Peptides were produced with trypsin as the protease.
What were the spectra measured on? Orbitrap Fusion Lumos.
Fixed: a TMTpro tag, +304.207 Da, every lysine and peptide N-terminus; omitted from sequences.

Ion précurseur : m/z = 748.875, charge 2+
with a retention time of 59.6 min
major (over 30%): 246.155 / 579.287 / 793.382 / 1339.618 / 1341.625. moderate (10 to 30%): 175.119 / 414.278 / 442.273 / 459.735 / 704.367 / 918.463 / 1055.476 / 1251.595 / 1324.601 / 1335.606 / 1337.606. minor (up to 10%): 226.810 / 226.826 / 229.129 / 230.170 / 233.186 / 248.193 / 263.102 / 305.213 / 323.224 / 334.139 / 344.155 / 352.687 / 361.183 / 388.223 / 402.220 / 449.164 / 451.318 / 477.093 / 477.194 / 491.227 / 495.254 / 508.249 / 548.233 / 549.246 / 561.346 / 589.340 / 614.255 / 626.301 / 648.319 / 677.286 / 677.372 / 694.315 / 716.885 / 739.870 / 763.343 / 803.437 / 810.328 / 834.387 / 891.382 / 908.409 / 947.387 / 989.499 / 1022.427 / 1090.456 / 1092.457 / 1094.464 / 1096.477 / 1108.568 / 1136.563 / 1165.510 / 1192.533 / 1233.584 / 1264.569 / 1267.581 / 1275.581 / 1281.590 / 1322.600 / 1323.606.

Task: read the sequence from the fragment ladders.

The precursor ion (m/z 748.875, charge 2+) has a neutral mass of 1495.735 Da.

Here is the y series, read from the C-terminus and starting from water plus a proton (19.018):
y1 175.119: +156.101 = R
y2 246.155: +71.036 = A
y3 361.183: +115.028 = D
y4 508.249: +147.066 = F
y5 579.287: +71.038 = A
y6 694.315: +115.028 = D
y7 793.382: +99.067 = V
y8 908.409: +115.027 = D
y9 1055.476: +147.067 = F
From the last y ion to the whole peptide (MH+): 441.27 = H with the terminal +304.21

b series from the N-terminal end, starting value H+ (1.007):
b1 442.273: +441.266 = H with the terminal +304.21
b2 589.340: +147.067 = F
b3 704.367: +115.027 = D
b4 803.437: +99.070 = V
b5 918.463: +115.026 = D
b6 989.499: +71.036 = A
b7 1136.563: +147.064 = F
b8 1251.595: +115.032 = D
Between the last b ion and the whole peptide (MH+ - H2O): 227.14 = tentatively A + R, or L/I + N, or Q + V, order unknown

The matched peptide is HFDVDAFDAR, calculated mass 1495.738 Da.

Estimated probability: 99%
Assignments: 246.16 -> y2; 579.29 -> y5; 793.38 -> y7; 442.27 -> b1; 704.37 -> b3; 459.74 -> b5(2+); 1251.60 -> b8; 918.46 -> b5; 1055.48 -> y9; 414.28 -> a1; 175.12 -> y1; 908.41 -> y8; 305.21 -> cleaved tag; 989.50 -> b6; 589.34 -> b2; 495.25 -> b6(2+); 626.30 -> b8(2+); 229.13 -> y2-NH3; 803.44 -> b4; 694.32 -> y6; 361.18 -> y3; 344.16 -> y3-NH3; 561.35 -> a2; 508.25 -> y4; 677.29 -> y6-NH3; 334.14 -> internal DAF; 1136.56 -> b7; 891.38 -> y8-NH3; 263.10 -> internal FD; 739.87 -> parent-H2O(2+); 449.16 -> internal DAFD; 491.23 -> y4-NH3; 477.19 -> internal FDVD; 1233.58 -> b8-H2O; 1108.57 -> a7